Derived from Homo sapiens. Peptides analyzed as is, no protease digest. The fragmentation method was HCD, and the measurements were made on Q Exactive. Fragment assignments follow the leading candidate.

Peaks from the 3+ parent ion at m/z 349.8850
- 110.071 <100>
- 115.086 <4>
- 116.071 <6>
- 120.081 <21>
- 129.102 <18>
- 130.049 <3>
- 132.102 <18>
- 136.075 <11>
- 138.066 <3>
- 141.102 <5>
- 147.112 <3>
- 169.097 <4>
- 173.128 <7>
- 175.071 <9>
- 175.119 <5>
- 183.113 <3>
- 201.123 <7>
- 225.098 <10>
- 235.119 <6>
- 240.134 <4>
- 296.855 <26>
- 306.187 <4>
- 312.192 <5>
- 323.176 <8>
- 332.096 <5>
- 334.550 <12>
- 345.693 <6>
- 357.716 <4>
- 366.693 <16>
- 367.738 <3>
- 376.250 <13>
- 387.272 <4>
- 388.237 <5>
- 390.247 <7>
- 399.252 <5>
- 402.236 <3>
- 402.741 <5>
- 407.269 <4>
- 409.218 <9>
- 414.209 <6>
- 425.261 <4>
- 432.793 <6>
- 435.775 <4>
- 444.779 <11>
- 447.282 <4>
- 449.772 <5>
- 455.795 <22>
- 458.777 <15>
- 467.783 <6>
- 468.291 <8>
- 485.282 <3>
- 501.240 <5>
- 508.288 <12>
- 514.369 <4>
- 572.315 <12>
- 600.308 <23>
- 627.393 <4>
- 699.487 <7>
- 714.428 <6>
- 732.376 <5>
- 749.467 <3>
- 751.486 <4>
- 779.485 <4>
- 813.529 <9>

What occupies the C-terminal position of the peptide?
It is leucine or isoleucine (L/I).

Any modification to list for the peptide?
No, there is none to report.

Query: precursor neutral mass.
1046.633 Da, i.e. (m/z − 1.00728) × 3.

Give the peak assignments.
y1 +I at 132.102, y4 +RLL at 514.369, y6 +GK at 699.487, y7 +N at 813.529, y7 2+ at 407.269, y8 2+ +P at 455.795, b2 +HP at 235.119, b6 2+ at 345.693, b7 2+ +L at 402.236, b8 2+ +L at 458.777, y8-NH3 2+ at 447.282, b8-H2O 2+ at 449.772, imm. H at 110.071

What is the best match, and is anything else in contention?
HPNGKRLLI
Confidence in the match: almost certain, 99%
Other possibilities: n/a

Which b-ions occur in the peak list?
b2, b6, b7 and b8.